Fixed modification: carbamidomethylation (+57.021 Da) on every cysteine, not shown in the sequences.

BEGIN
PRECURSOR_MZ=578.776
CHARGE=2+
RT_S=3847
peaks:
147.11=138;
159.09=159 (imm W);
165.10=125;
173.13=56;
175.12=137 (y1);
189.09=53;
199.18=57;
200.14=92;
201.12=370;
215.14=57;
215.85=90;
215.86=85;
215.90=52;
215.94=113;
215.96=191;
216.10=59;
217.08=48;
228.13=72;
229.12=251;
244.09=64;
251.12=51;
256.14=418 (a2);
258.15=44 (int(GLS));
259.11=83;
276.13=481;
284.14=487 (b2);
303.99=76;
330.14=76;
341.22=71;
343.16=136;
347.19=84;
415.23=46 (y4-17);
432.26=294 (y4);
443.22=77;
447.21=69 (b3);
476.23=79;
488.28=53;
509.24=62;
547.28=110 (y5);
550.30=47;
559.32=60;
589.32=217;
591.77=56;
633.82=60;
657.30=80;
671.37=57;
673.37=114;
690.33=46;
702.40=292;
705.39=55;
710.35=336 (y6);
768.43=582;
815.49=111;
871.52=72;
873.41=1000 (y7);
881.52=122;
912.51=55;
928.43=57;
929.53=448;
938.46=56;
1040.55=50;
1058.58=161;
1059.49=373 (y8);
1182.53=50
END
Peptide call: PWYYDGLSR
Estimated confidence: very high, 99%
PTMs: none
Monoisotopic mass: 1155.5349 Da
Explained intensity: 36%
Backbone bonds with an ion: 6 of 8
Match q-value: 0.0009
Measured neutral mass: 1155.537 Da
Order not fixed by the main ion series: G6-S8

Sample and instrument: Organism: Bos taurus. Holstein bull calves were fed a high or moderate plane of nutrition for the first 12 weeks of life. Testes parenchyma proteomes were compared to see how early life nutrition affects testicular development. Recorded for this sample: material: testes parenchyma. Peptides were produced with trypsin as the protease. Data were collected with HCD fragmentation on Q Exactive.